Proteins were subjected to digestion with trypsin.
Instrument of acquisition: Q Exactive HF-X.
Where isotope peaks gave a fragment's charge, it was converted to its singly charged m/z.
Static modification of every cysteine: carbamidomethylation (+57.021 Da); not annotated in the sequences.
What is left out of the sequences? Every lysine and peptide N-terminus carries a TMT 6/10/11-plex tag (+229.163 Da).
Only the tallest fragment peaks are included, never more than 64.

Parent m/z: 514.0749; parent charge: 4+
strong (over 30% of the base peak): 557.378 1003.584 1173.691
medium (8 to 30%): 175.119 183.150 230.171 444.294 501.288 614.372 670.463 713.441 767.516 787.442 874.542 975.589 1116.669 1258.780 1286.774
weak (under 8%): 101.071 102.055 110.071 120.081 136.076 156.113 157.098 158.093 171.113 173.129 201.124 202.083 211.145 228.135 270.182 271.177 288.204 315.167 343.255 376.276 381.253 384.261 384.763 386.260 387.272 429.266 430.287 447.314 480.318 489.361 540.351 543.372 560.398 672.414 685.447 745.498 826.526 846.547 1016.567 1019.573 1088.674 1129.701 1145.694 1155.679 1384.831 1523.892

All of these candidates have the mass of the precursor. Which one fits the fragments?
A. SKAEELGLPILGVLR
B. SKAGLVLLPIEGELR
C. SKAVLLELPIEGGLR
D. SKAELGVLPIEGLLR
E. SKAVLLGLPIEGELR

Selected: A, SKAEELGLPILGVLR.

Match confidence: 0.99
Fragment ions:
y1 175.12
y2 288.20
y3 387.27
y4 444.29
y5 557.38
y6 670.46
y7 767.52
y7^2+ 384.26
b3 745.50
b4 874.54
b5 1003.58
b6 1116.67
b7 1173.69
b8 1286.77
y1-17 158.09
y2-17 271.18
y5-17 540.35
b7-18 1155.68
a4 846.55
a5 975.59
a6 1088.67
a7 1145.69
a8 1258.78
internal GV 157.10
internal LG 171.11
internal LP-28 183.15
internal LP 211.15
internal LGV 270.18
internal LGLP 381.25
internal PILGV 480.32
Imm-E 102.06
cleaved tag 230.17